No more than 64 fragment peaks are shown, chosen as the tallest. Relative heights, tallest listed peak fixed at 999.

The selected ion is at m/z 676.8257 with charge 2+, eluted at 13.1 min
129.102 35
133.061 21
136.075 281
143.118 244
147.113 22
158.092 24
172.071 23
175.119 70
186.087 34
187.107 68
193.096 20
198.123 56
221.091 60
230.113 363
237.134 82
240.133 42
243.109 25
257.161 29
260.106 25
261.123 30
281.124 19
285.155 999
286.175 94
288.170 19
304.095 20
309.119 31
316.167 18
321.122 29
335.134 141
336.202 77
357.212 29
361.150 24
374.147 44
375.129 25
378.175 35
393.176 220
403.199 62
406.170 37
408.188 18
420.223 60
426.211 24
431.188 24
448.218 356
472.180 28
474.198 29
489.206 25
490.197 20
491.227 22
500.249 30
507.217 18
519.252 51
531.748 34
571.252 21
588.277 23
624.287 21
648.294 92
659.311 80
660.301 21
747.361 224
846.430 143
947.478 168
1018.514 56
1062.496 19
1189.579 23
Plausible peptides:
1) YGNATVVENTER [99%]
Formula: C56H89N17O22
Monoisotopic mass: 1351.6368 Da
Intensity explained: 30%
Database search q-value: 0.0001
Order taken from the database: N9-E11
Peak assignments: 175.119 = y1 | 519.252 = y4 | 648.294 = y5 | 747.361 = y6 | 846.430 = y7 | 947.478 = y8 | 1018.514 = y9 | 1189.579 = y11 | 221.091 = b2 | 335.134 = b3 | 406.170 = b4 | 507.217 = b5 | 158.092 = y1-NH3 | 489.206 = b5-H2O | 490.197 = b5-NH3 | 588.277 = b6-H2O | 193.096 = a2 | 378.175 = a4 | 243.109 = GNA internal | 136.075 = immonium Y

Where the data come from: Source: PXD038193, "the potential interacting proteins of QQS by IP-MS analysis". Sample source (organism): Arabidopsis thaliana. Cleaved with trypsin. Spectra from LTQ, fragmentation method HCD.